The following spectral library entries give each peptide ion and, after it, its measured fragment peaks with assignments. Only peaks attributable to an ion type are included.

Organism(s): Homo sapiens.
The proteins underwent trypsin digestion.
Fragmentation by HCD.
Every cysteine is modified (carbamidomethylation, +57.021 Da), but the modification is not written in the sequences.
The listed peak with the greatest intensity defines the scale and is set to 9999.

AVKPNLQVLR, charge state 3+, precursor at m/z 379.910
```text
> m=387.273 i=9999 [y(3)]
> m=143.119 i=9467 [a(2)]
> m=839.514 i=6386 [y(7)]
> m=175.120 i=5600 [y(1)]
> m=515.334 i=5507 [y(4)]
> m=498.305 i=5165 [y(4)-NH3]
> m=484.309 i=4987 [y(8)^2]
> m=288.205 i=4599 [y(2)]
> m=510.310 i=3408 [b(5)]
> m=475.798 i=3337 [y(8)-NH3^2]
> m=822.486 i=2483 [y(7)-NH3]
> m=171.114 i=2228 [b(2)]
> m=742.462 i=1974 [y(6)]
> m=212.105 i=1611 [internal-PN]
> m=420.262 i=1572 [y(7)^2]
> m=493.281 i=1230 [b(5)-NH3]
> m=271.178 i=1128 [y(2)-NH3]
> m=628.415 i=1053 [y(5)]
> m=453.285 i=1001 [internal-KPNL]
> m=623.392 i=908 [b(6)]
> m=228.171 i=746 [internal-VK]
> m=325.189 i=540 [internal-PNL]
> m=411.747 i=538 [y(7)-NH3^2]
```
Certainty: 0.99

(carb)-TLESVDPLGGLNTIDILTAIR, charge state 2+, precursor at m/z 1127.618
```text
> m=456.208 i=9999 [b(4)-H2O]
> m=1566.918 i=8442 [y(15)]
> m=555.276 i=6713 [b(5)-H2O]
> m=387.186 i=6572 [b(3)]
> m=783.963 i=6420 [y(15)^2]
> m=1356.783 i=5468 [y(13)]
> m=240.133 i=5200 [b(2)-H2O]
> m=175.118 i=4887 [y(1)]
> m=1681.945 i=4497 [y(16)]
> m=460.287 i=4177 [y(4)]
> m=1129.655 i=3684 [y(10)]
> m=474.218 i=3654 [b(4)]
> m=801.481 i=3642 [y(7)]
> m=573.371 i=3515 [y(5)]
> m=258.144 i=2849 [b(2)]
> m=1299.762 i=2832 [y(12)]
> m=359.238 i=2544 [y(3)]
> m=288.202 i=2220 [y(2)]
> m=312.155 i=2168 [internal-VDP]
> m=686.454 i=2086 [y(6)]
> m=243.133 i=1882 [internal-LE]
> m=1015.614 i=1450 [y(9)]
> m=841.477 i=1371 [y(16)^2]
> m=215.138 i=1260 [internal-TI]
> m=1242.742 i=1249 [y(11)]
> m=573.285 i=1108 [b(5)]
> m=330.166 i=1049 [internal-LES]
> m=914.572 i=1027 [y(8)]
> m=688.311 i=945 [b(6)]
> m=785.361 i=862 [b(7)]
```
Certainty: 0.99

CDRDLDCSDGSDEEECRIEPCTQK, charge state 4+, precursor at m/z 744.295
```text
> m=919.388 i=9999 [y(15)^2]
> m=775.304 i=8012 [b(6)]
> m=633.300 i=6425 [y(5)]
> m=847.361 i=5922 [y(13)^2]
> m=388.156 i=4633 [b(6)^2]
> m=976.903 i=4521 [y(16)^2]
> m=133.043 i=3752 [a(1)]
> m=890.870 i=3745 [y(14)^2]
> m=468.171 i=3322 [b(7)^2]
> m=1020.413 i=3122 [y(17)^2]
> m=725.329 i=3110 [y(11)^2]
> m=789.842 i=3066 [y(12)^2]
> m=660.274 i=2180 [b(5)]
> m=967.888 i=1705 [y(16)-H2O^2]
> m=1011.396 i=1427 [y(17)-H2O^2]
> m=935.335 i=1034 [b(7)]
> m=147.112 i=859 [y(1)]
> m=660.802 i=816 [y(10)^2]
> m=511.682 i=728 [b(8)^2]
> m=203.065 i=696 [internal-SD]
> m=547.192 i=695 [b(4)]
> m=379.150 i=690 [b(6)-H2O^2]
> m=569.196 i=687 [b(9)^2]
> m=881.874 i=687 [y(14)-H2O^2]
> m=780.841 i=646 [y(12)-H2O^2]
> m=596.281 i=642 [y(9)^2]
> m=258.145 i=577 [y(2)-NH3]
```
Certainty: 0.99